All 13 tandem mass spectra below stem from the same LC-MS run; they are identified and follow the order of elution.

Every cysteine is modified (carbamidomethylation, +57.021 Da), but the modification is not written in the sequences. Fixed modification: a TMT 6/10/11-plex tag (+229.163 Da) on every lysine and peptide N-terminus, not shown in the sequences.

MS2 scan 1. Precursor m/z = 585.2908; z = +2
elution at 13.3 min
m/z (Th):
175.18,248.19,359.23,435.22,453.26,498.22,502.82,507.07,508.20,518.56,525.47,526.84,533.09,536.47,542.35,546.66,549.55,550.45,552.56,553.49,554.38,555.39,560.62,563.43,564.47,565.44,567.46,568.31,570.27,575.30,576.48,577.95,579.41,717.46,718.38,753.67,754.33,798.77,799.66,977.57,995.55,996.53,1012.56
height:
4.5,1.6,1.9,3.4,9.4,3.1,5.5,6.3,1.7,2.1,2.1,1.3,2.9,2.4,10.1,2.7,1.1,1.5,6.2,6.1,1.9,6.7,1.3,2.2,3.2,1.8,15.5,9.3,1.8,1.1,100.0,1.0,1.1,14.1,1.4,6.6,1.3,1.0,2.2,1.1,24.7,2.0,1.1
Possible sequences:
1. ERSDYDR, probable
Source protein: Serrate RNA effector molecule homolog (SRRT, Q9BXP5)
Species: Homo sapiens
Ions assigned:
y1	175.18
y3-H2O	435.22
y3	453.26
y4	568.31
parent-H2O++	576.48
b4	717.46
b4 isotope	718.38
b6	995.55
b6 isotope	996.53

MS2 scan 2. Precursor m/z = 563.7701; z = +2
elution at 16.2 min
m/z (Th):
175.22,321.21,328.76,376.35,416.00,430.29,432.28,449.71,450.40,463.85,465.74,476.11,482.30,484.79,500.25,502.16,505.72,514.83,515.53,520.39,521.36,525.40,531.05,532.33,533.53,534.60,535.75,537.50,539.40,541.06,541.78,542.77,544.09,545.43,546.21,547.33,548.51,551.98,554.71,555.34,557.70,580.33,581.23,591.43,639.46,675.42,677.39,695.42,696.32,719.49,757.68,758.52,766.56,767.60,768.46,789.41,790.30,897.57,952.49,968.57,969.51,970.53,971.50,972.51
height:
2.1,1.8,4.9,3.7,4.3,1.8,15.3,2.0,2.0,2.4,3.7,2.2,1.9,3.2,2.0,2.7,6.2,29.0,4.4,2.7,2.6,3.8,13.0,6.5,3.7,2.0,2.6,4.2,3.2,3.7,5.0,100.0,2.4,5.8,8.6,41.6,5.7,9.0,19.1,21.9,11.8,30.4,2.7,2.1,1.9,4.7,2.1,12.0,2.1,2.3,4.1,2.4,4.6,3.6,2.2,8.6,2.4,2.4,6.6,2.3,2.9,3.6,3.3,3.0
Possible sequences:
1. SDDQNYR, probable
Source protein: Rho GTPase-activating protein 42 (ARHGAP42, A6NI28)
Species: Homo sapiens
Ions assigned:
y1	175.22
y2-NH3	321.21
b2	432.28
b3	547.33
b3 isotope	548.51
parent-H2O++	554.71
y4	580.33
y4 isotope	581.23
b4	675.42
y5-H2O	677.39
y5	695.42
y5 isotope	696.32
b5	789.41
b5 isotope	790.30
b6	952.49

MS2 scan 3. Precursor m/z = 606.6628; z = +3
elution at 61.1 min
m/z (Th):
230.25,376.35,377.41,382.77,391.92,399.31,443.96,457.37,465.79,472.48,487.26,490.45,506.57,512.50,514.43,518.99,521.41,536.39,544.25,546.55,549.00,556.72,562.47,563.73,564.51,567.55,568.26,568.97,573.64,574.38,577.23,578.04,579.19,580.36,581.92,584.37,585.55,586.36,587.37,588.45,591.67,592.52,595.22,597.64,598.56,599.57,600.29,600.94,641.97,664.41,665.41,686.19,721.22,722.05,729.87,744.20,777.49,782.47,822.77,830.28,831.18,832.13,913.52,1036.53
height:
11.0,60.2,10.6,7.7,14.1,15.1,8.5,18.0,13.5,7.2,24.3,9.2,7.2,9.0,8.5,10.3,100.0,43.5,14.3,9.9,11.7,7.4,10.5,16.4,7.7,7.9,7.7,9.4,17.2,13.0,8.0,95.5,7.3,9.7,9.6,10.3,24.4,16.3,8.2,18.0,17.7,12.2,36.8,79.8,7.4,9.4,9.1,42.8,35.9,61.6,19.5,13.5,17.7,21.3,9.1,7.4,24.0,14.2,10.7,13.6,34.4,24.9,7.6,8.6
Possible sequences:
1. NSHTIMQIQCK, secure
Source protein: Phosphatidylinositol 4,5-bisphosphate 3-kinase catalytic subunit alpha isoform (PIK3CA, P42336)
Species: Homo sapiens
Ions assigned:
y1	376.35
y1 isotope	377.41
b5-H2O++	382.77
b5++	391.92
b6++	457.37
b7-H2O++	512.50
y6++	518.99
b7++	521.41
y2	536.39
b3	568.26
b8-H2O++	568.97
b8++	578.04
parent-H2O+++	600.94
b9++	641.97
y3	664.41
y3 isotope	665.41
b10++	722.05
y4	777.49
b5	782.47
b6	913.52
y6	1036.53

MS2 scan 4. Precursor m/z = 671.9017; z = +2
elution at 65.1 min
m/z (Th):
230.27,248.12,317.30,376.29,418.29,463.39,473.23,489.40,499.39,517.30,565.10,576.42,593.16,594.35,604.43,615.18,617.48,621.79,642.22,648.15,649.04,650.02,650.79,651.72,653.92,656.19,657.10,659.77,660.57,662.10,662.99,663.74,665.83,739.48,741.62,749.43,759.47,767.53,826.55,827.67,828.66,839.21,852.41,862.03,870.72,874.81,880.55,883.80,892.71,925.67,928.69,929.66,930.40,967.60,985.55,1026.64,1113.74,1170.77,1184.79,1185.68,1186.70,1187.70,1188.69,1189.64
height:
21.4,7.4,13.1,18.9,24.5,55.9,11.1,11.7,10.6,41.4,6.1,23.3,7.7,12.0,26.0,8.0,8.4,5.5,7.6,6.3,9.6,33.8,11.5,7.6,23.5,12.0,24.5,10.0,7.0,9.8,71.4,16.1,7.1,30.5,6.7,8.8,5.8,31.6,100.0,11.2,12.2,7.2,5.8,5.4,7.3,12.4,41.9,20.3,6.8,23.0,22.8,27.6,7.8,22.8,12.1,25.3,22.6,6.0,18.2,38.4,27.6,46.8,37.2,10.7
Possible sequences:
1. STVSYISK, secure
Source protein: Small subunit processome component 20 homolog (UTP20, O75691)
Species: Homo sapiens
Ions assigned:
b1	317.30
y1	376.29
b2	418.29
y2	463.39
a3	489.40
b3-H2O	499.39
b3	517.30
y3	576.42
b4	604.43
parent-H2O++	662.99
y4	739.48
b5-H2O	749.43
b5	767.53
y5	826.55
y5 isotope	827.67
b6	880.55
y6	925.67
b7	967.60
y7	1026.64

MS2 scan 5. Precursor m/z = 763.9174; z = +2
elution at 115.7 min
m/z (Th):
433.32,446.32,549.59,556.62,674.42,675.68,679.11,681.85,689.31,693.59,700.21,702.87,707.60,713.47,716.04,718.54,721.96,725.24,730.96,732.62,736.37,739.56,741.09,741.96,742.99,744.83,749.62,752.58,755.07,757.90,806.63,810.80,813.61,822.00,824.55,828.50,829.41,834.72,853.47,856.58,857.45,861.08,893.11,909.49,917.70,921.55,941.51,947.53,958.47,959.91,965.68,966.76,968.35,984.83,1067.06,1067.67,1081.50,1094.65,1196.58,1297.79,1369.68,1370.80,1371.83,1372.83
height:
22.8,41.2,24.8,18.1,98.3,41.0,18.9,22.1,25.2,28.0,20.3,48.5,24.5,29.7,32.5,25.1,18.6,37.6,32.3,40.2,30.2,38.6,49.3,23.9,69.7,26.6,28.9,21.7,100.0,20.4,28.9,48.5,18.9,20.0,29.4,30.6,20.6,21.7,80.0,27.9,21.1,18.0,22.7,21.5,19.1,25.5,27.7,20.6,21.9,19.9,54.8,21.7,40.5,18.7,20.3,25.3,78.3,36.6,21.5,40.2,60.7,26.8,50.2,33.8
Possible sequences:
1. TDLDCIFGK, secure
Source protein: PIN2/TERF1-interacting telomerase inhibitor 1 (PINX1, Q96BK5)
Species: Homo sapiens
Ions assigned:
y2	433.32
b2	446.32
b4	674.42
y4	693.59
parent-H2O++	755.07
y5	853.47
b6	947.53
y6	968.35
y7	1081.50
b7	1094.65
y8	1196.58

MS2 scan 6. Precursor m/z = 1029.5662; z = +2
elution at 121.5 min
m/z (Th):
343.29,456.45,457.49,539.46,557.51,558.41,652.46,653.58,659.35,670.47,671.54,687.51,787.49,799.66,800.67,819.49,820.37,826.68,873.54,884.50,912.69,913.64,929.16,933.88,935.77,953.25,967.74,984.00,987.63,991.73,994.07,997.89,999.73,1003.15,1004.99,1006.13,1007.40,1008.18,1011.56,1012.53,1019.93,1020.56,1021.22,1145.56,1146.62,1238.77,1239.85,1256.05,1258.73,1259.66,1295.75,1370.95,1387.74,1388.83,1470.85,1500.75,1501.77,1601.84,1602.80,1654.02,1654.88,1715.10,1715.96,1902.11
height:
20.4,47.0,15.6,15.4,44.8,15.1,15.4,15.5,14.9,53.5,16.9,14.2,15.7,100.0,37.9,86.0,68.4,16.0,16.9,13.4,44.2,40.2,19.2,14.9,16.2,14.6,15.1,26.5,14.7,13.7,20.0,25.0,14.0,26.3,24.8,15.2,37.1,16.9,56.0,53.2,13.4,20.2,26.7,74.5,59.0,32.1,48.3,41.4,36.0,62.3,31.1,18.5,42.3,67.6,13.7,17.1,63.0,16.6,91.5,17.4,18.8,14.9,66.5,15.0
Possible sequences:
1. LITIEINPDCAAITQR via the M+1 peak, probable
Ions assigned:
b1	343.29
b2	456.45
b2 isotope	457.49
b3-H2O	539.46
b3	557.51
b3 isotope	558.41
b4-H2O	652.46
y6	659.35
b4	670.47
b4 isotope	671.54
b5	799.66
b5 isotope	800.67
y7	819.49
b6	912.69
y10	1145.56
y10 isotope	1146.62
b9	1238.77
y11	1258.73
y12	1387.74
y13	1500.75
y14	1601.84
b13	1654.02
b13 isotope	1654.88
y15	1715.10

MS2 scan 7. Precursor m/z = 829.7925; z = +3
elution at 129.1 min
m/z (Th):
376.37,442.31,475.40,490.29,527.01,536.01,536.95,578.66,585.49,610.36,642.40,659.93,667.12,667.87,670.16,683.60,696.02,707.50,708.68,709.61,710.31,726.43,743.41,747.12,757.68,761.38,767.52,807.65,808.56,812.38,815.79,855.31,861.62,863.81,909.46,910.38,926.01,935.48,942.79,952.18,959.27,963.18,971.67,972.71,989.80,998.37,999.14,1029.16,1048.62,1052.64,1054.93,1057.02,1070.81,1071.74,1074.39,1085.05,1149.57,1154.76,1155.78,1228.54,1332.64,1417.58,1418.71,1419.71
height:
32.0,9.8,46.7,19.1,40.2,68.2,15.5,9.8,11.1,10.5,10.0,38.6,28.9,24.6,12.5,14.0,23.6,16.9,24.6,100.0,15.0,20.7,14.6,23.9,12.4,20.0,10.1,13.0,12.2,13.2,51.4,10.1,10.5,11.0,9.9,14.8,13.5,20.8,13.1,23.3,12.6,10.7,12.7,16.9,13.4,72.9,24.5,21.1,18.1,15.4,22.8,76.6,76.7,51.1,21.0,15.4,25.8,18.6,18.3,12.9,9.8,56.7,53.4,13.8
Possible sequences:
1. NFGAENPDPFVPVLNTAVK, secure
Source protein: HEAT repeat-containing protein 1 (HEATR1, Q9H583)
Species: Homo sapiens
Ions assigned:
y1	376.37
y2	475.40
y8++	536.01
y9++	585.49
b10++	659.93
y11++	707.50
b11++	709.61
y5-H2O	743.41
y5	761.38
b13++	807.65
y15++	935.48
b16++	971.67
y8-H2O	1052.64
b18++	1057.02
y8	1070.81
y8 isotope	1071.74
b8	1074.39
b11	1417.58
b11 isotope	1418.71

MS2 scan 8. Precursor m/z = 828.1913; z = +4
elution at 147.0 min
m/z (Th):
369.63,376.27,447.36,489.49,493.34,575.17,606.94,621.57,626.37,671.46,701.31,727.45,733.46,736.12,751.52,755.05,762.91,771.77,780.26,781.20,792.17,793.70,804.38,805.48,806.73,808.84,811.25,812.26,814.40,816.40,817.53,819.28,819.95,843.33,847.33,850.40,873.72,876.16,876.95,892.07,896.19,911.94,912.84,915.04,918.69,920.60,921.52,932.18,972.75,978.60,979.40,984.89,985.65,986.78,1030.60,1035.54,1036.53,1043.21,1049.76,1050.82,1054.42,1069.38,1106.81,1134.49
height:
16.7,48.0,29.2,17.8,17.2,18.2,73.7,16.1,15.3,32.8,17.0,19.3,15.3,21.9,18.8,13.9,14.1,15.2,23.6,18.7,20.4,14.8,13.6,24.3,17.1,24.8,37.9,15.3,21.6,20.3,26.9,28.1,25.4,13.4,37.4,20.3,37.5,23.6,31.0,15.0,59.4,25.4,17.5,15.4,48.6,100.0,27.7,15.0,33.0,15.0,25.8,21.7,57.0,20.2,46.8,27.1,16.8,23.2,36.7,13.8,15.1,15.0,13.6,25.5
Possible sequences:
1. NPNAM[+15.9949]LVNLEEPLASTYQDILYQAK, probable
Source protein: Ras GTPase-activating-like protein IQGAP1 (IQGAP1, P46940)
Species: Homo sapiens
Ions assigned:
y1	376.27
y2	447.36
b4	626.37
b14++	876.95
y16++	1049.76

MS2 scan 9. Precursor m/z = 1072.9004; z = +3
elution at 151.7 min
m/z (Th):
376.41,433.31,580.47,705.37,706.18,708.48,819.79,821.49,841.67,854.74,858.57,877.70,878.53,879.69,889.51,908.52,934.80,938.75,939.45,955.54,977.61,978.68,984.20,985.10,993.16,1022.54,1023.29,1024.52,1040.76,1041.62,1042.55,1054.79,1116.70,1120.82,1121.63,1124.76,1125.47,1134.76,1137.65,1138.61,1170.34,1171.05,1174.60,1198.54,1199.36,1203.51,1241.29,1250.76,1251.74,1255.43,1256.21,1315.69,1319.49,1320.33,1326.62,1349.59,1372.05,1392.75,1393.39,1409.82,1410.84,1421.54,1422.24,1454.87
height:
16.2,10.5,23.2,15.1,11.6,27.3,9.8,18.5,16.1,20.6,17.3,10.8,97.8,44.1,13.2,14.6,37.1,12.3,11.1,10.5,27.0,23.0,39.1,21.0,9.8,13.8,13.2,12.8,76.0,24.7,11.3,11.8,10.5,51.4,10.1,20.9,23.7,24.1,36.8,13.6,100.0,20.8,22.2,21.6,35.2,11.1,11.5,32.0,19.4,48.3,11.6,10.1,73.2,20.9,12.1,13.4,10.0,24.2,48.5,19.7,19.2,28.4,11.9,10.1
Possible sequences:
1. FVHLDNLPEDGLQCVLCVGLQFGK, secure
Source protein: Zinc finger protein 638 (ZNF638, Q14966)
Species: Homo sapiens
Ions assigned:
y1	376.41
y2	433.31
y3	580.47
b10++	705.37
y4	708.48
y12++	819.79
y5	821.49
b13++	854.74
y6	878.53
y6 isotope	879.69
b14++	934.80
b6	955.54
y7	977.61
b15++	984.20
b16++	1040.76
b17++	1120.82
y8	1137.65
y8 isotope	1138.61
b18++	1170.34
b19++	1198.54
y9	1250.76
y9 isotope	1251.74
b20++	1255.43
b21++	1319.49
b22++ or b10-NH3	1392.75
b10	1409.82
b10 isotope	1410.84
b23++	1421.54

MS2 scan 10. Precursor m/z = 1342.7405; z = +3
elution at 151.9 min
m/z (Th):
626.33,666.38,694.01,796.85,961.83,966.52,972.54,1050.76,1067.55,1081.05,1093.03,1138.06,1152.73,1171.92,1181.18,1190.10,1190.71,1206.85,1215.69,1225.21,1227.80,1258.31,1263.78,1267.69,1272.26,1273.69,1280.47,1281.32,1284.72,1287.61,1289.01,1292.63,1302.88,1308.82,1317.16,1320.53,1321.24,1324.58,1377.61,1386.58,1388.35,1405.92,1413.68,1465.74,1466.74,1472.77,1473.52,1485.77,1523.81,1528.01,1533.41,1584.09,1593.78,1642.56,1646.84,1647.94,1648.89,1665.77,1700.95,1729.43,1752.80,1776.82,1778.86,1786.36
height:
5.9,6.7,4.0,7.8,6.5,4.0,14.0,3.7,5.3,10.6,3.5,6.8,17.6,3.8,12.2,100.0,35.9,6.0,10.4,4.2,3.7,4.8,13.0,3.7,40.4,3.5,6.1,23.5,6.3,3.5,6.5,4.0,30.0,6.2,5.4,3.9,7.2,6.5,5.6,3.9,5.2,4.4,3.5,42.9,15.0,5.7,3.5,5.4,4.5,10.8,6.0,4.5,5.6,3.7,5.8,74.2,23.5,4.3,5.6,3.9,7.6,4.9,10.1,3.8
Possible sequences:
1. LQPPPPLPFGLGGFPPPPGVSPAEAAGVGEGLGLGLPSPR, probable
Source protein: Proline-rich protein PRCC (PRCC, Q92733)
Species: Homo sapiens
Ions assigned:
y10	966.52
b7	972.54
y24++	1093.03
y12	1152.73
y26-H2O++	1181.18
y26++	1190.10
y27++	1263.78
b10	1273.69
y14	1308.82
b27++	1388.35
y31++	1405.92
y33++	1528.01
b14	1647.94
b14 isotope	1648.89
b34++	1700.95
y38++	1778.86

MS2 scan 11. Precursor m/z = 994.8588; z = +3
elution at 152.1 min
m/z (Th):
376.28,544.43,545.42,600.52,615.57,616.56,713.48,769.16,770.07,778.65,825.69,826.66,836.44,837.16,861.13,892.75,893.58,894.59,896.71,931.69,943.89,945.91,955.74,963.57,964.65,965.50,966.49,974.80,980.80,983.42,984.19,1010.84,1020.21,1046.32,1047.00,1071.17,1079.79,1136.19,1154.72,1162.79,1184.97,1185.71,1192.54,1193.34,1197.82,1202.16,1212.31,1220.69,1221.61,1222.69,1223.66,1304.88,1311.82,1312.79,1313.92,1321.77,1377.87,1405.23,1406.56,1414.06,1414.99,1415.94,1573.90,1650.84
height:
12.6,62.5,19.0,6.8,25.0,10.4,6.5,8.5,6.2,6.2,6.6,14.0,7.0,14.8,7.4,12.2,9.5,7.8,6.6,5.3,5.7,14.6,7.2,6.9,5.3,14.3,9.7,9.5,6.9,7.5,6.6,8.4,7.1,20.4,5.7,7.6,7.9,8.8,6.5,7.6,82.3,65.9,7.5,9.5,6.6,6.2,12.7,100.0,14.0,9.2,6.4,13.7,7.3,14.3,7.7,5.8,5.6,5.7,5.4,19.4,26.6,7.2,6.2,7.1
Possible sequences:
1. EECFAVGSLSQVIAADLANYAPAK, probable
Source protein: Sec1 family domain-containing protein 2 (SCFD2, Q8WU76)
Species: Homo sapiens
Ions assigned:
y1	376.28
y3	544.43
y3 isotope	545.42
y4	615.57
y4 isotope	616.56
b12++	769.16
y5	778.65
b13++	825.69
b14++	861.13
y6	892.75
b15++	896.71
y7	963.57
y7 isotope	964.65
b6	965.50
b6 isotope	966.49
b17++	1010.84
b18++	1046.32
b20++	1184.97
y23++	1312.79

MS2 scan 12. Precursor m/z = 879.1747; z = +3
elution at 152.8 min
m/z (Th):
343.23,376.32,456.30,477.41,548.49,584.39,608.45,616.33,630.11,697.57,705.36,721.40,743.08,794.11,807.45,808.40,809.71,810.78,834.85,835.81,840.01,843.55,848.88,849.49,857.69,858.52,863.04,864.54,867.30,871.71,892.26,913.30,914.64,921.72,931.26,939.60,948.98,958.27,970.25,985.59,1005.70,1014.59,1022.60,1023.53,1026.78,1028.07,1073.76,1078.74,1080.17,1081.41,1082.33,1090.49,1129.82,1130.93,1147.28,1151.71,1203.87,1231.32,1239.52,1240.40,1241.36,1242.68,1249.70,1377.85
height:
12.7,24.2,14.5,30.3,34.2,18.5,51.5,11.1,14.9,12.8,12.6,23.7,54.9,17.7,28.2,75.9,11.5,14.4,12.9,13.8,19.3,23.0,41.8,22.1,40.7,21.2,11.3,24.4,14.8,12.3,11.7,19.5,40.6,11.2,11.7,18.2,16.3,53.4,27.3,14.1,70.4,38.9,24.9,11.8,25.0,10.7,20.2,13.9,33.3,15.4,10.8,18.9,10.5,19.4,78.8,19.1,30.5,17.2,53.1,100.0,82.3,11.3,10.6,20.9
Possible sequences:
1. LLQIIERYPEETLSLMTK, secure
Source protein: DNA-dependent protein kinase catalytic subunit (PRKDC, P78527)
Species: Homo sapiens
Ions assigned:
b1	343.23
y1	376.32
b2	456.30
y2	477.41
b7++	548.49
b3	584.39
y3	608.45
b8++	630.11
b4	697.57
y4	721.40
b10++	743.08
b11++	807.45
y5	808.40
b5	810.78
y12++	848.88
b13++	914.64
y6	921.72
b6	939.60
b14++	958.27
y14++	970.25
b15++	1014.59
y7	1022.60
y7 isotope	1023.53
y15++	1026.78
b7-NH3	1078.74
b16++	1080.17
y16++	1090.49
b17++	1130.93
y17++	1147.28
y8	1151.71
y10	1377.85

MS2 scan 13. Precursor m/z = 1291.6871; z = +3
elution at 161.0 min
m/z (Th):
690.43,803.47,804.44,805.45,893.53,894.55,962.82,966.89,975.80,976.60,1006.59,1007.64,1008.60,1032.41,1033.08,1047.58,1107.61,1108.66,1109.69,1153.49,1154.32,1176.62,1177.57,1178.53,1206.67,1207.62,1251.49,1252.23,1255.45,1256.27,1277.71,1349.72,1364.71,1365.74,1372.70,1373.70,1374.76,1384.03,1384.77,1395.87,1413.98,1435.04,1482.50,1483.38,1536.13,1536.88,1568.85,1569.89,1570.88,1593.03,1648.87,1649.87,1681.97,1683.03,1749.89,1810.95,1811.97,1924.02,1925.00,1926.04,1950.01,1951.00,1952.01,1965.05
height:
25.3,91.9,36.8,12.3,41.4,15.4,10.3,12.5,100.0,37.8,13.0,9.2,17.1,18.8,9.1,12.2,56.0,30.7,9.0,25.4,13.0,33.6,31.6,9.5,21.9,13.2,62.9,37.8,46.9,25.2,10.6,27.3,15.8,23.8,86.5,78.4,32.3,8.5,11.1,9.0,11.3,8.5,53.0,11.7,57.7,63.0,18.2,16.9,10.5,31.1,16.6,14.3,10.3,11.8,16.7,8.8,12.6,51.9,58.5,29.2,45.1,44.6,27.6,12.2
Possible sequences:
1. DDMVLPFEPVPVIEIPGFGNLSAVTICDELK, secure
Source protein: Leucine--tRNA ligase, cytoplasmic (LARS1, Q9P2J5)
Species: Homo sapiens
Ions assigned:
b4	690.43
b5	803.47
b5 isotope	804.44
y5	893.53
y5 isotope	894.55
b15++	962.82
y16++	975.80
y6	1006.59
y6 isotope	1007.64
y17++	1032.41
b7	1047.58
y7	1107.61
y7 isotope	1108.66
y19++	1153.49
b8	1176.62
y8	1206.67
y8 isotope	1207.62
y21++	1251.49
b21++	1255.45
y9	1277.71
y23++	1349.72
y10	1364.71
b10	1372.70
b10 isotope	1373.70
b24++	1384.03
y24++	1413.98
y26++	1536.13
b12	1568.85
b12 isotope	1569.89
y13	1648.87
y13 isotope	1649.87
b13	1681.97
b13 isotope	1683.03
b30++	1749.89
b14	1810.95
b15	1924.02
b15 isotope	1925.00
y16	1950.01
y16 isotope	1951.00

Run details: organism=Homo sapiens. The enzyme used for digestion was trypsin. Spectra were recorded on Orbitrap Fusion Lumos using CID fragmentation. MS2 resolution: low (0.5 m/z tolerance).